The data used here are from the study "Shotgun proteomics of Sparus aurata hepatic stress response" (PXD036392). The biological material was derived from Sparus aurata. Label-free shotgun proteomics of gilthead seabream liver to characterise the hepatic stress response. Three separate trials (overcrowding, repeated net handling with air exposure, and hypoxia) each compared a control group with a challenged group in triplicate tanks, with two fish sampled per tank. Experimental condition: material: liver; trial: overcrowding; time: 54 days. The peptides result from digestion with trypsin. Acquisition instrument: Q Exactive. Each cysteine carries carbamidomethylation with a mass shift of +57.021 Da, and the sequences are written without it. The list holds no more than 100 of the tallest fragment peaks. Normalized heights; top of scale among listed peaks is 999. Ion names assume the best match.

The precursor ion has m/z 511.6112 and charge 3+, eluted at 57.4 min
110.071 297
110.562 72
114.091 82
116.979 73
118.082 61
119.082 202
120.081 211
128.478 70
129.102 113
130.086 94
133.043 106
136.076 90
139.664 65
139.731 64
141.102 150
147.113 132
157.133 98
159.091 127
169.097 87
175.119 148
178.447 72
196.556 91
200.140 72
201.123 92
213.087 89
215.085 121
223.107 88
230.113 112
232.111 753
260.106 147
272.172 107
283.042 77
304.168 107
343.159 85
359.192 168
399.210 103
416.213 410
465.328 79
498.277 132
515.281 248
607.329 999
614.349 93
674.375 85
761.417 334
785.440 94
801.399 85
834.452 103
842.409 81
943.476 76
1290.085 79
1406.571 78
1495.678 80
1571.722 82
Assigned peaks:
mz,ion
110.071,imm. H
175.119,y1
213.087,b2-NH3
230.113,b2
272.172,y2
304.168,y5(2+)
343.159,internal DIN
607.329,y5
834.452,y7
Assignment: TQQIDINIPTHPR 90%
Mods: none; Formula: C66H109N21O21; Monoisotopic mass: 1531.8107 Da; Precursor error: +0.7 ppm; Backbone bonds with an ion: 5 of 12; Protein: Plexin b2a, tandem duplicate 1 (PLXNB2, A0A671Y1Q8); Residues: 554-566